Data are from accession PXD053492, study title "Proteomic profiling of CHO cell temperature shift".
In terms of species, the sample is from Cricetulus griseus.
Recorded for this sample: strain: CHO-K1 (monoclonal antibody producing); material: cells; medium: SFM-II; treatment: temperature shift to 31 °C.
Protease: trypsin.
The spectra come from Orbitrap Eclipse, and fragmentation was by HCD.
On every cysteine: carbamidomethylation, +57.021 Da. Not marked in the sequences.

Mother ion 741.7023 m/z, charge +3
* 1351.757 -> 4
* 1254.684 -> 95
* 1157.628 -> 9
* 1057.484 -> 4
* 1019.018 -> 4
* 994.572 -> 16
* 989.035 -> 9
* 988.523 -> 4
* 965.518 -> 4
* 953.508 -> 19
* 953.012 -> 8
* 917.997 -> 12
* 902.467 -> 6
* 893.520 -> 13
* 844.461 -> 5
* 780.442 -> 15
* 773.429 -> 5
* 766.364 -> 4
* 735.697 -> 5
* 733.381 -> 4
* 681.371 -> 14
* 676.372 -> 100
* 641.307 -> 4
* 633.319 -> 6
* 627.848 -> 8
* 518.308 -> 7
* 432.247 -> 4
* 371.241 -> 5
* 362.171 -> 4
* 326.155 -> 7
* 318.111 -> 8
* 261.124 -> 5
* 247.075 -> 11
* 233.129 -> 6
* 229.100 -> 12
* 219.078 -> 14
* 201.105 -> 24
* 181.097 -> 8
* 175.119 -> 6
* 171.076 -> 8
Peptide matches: {"DMAAFN(deam)ERPIIFALSNPTSK": "moderate"}
Matched peaks: a2 at 219.078, b2 at 247.075, b3 at 318.111, y4 at 432.247, y6 at 633.319, p-H2O 3+ at 735.697, y15 2+ at 844.461, y16 2+ at 917.997, y17 2+ at 953.508, y18 2+ at 989.035